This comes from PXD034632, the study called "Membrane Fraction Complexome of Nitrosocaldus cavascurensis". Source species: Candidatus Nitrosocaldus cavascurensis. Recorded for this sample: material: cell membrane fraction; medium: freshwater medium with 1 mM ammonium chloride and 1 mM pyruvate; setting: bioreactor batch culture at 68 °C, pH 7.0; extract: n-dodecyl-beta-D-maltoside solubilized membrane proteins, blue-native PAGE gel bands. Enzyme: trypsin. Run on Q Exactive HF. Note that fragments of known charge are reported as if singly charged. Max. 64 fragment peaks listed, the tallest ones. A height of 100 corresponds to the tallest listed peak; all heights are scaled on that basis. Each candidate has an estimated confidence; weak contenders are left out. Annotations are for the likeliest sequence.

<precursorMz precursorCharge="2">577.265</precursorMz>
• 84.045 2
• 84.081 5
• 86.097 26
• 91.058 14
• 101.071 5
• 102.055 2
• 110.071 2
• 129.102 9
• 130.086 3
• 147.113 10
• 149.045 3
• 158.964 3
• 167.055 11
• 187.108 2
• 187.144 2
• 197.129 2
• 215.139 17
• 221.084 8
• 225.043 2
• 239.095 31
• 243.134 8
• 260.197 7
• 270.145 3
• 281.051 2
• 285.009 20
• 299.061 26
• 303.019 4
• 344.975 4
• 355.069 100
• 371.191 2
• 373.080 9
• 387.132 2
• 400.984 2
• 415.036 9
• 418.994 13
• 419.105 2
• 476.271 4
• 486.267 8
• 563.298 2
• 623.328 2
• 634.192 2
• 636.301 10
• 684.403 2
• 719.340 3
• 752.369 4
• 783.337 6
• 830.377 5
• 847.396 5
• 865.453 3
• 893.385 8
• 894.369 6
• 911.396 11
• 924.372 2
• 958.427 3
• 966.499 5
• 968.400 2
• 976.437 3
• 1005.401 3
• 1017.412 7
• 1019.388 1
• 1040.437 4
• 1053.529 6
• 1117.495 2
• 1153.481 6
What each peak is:
ion	m/z
y1	147.113
y2	260.197
y4	476.271
y5	636.301
y6	783.337
y7	911.396
y8	1040.437
b2	243.134
b3	371.191
y1-H2O	129.102
y1-NH3	130.086
y6-CH4SO	719.340
y7-CH4SO	847.396
y7-H2O	893.385
y8-CH4SO	976.437
a2	215.139
Imm-E-H2O	84.045
Imm-K-NH3	84.081
Imm-L/I	86.097
Imm-Q	101.071
Imm-E	102.055
Sequence: LEQM[Oxidation]C[Carbamidomethyl]SEIK, probability 0.99
Bond coverage: 7 of 8 | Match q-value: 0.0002 | From protein: Small ribosomal subunit protein uS10 (rps10p, A0A2K5AQP7) | Residues whose order the peaks leave open: S6-E7